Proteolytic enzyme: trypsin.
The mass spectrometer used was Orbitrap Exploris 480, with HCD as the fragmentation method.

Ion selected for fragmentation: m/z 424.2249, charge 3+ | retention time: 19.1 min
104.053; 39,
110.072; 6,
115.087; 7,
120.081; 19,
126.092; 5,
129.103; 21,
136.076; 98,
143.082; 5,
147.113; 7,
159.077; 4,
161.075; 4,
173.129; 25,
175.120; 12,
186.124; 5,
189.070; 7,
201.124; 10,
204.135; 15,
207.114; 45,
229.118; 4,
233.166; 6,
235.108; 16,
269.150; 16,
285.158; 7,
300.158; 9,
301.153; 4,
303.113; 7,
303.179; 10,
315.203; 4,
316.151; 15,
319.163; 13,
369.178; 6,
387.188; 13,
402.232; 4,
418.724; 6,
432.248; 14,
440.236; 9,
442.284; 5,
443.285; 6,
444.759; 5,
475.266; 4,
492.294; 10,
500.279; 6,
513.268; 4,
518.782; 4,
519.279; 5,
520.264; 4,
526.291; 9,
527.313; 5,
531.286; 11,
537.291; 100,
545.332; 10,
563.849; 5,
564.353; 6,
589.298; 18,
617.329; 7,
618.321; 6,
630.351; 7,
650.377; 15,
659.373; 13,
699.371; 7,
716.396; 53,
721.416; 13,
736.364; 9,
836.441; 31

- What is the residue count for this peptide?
  It has 12 residues.

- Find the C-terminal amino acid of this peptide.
  Arginine, R.

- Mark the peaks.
  110.072 [immonium H], 136.076 [immonium Y], 159.077 [internal-AS], 173.129 [internal-SL-28], 175.120 [y1], 201.124 [internal-SL], 207.114 [a2], 229.118 [internal-LD], 235.108 [b2], 269.150 [y5^2], 300.158 [internal-LDA], 303.179 [y3], 316.151 [internal-SLD], 387.188 [internal-ASLD], 418.724 [y8^2], 440.236 [y4], 475.266 [y9^2], 518.782 [y10^2], 519.279 [y10^2+i], 520.264 [y5-17], 537.291 [y5], 650.377 [y6], 721.416 [y7], 836.441 [y8]

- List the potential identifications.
  YASLDALPHGAR
How sure: very strong

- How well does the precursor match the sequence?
  Error in ppm: +4.9 (calculated m/z 424.2228).

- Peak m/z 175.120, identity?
  Peak at m/z 175.120, assigned y1: the last residue (R), charge 1+.

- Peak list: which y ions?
  y1, y3, y4, y5, y6, y7, y8, y9 and y10.

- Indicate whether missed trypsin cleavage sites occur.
  None were missed.